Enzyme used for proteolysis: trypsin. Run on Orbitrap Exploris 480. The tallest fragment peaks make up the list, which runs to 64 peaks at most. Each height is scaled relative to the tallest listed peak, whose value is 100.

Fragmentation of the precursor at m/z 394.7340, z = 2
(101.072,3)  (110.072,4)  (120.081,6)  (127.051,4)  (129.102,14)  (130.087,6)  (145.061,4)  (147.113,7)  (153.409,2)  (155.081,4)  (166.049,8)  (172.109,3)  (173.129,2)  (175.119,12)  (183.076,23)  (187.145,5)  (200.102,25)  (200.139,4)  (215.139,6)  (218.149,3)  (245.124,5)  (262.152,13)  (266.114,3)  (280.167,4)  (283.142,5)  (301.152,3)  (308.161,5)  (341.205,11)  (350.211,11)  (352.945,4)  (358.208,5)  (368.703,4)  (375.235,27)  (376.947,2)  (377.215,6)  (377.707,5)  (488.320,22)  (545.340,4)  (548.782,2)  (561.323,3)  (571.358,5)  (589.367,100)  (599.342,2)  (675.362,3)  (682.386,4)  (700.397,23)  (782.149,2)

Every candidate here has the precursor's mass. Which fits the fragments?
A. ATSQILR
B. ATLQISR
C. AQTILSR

C
Matched b and y ion counts: 1 for A, 3 for B and 7 for C.

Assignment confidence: secure, 99%
Peak annotations:
ion	m/z
y(1)	175.119
y(2)	262.152
y(3)	375.235
y(4)	488.320
y(5)	589.367
b(2)	200.102
b(3)	301.152
y(2)-NH3	245.124
y(3)-NH3	358.208
y(5)-H2O	571.358
y(6)-NH3	700.397
y(6)-H2O++	350.211
b(2)-NH3	183.076
b(3)-H2O	283.142
a(2)	172.109
int TI-CO	187.145
int TI	215.139
imm(Q)	101.072